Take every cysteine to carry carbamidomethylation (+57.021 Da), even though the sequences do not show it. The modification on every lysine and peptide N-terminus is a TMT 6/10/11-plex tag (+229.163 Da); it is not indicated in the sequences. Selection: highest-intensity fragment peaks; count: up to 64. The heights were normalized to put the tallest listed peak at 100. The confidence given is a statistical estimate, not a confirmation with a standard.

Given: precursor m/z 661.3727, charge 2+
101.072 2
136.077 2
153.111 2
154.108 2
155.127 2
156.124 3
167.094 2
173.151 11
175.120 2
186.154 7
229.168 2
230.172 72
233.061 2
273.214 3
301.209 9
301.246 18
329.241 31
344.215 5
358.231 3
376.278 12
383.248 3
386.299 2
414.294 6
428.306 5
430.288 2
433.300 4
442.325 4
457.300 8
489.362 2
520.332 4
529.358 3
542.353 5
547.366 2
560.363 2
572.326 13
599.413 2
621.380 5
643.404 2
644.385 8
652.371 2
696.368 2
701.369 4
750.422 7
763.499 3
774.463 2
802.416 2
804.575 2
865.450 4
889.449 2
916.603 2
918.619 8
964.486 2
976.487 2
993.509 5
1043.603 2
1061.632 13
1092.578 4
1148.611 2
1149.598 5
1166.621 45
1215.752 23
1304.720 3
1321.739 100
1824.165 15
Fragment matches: 376.278 = y1, 433.300 = y2, 520.332 = y3, 621.380 = y4, 750.422 = y5, 865.450 = y6, 993.509 = y7, 329.241 = b1, 457.300 = b2, 572.326 = b3, 701.369 = b4, 802.416 = b5, 889.449 = b6, 976.487 = y7-NH3, 301.246 = a1, 652.371 = prec-H2O^2, 1321.739 = prec, 101.072 = imm(Q), 230.172 = cleaved tag
Match: VQDETSGK
Confidence in the match: very strong
Close rivals: nothing close
Chemical formula: C50[13C]8H98N12[15N]2O20
Monoisotopic mass: 1320.7291 Da
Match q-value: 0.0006
Termini: one end was not made by the enzyme

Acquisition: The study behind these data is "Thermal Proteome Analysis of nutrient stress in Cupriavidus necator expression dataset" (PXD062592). This sample is of Cupriavidus necator H16 origin. Experimental condition: strain: H16; material: cells. Enzyme used for proteolysis: trypsin. Instrument: Q Exactive. Fragment peaks have been charge-reduced to 1+ wherever their charge could be determined.